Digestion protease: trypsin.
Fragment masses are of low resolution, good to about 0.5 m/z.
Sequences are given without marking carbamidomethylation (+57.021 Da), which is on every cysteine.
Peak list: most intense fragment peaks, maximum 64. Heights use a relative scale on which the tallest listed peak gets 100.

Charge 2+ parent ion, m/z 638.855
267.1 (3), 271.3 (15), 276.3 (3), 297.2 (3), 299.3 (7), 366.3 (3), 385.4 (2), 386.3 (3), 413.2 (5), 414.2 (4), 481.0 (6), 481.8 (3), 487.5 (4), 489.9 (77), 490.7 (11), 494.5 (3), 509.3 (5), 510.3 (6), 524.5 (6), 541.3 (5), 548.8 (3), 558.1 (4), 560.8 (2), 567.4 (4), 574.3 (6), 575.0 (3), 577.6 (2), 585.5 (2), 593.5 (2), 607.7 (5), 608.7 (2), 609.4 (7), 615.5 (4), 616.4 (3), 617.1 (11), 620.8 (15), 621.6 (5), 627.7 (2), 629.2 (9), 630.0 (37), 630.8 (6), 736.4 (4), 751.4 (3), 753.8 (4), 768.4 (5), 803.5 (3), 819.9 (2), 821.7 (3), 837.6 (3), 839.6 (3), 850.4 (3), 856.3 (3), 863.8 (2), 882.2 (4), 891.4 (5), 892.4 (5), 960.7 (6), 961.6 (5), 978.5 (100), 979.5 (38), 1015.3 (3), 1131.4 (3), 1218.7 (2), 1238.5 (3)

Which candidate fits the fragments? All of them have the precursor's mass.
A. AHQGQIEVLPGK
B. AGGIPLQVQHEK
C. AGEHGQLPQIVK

(B)

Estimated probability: 99%
Explained peaks: 276.3 is y2, 413.2 is y3, 541.3 is y4, 768.4 is y6, 978.5 is y8, 489.9 is y8++, 509.3 is b6, 736.4 is b8, 751.4 is y6-NH3, 271.3 is a4, 609.4 is a7, 630.0 is prec-H2O++, 979.5 is y8 isotope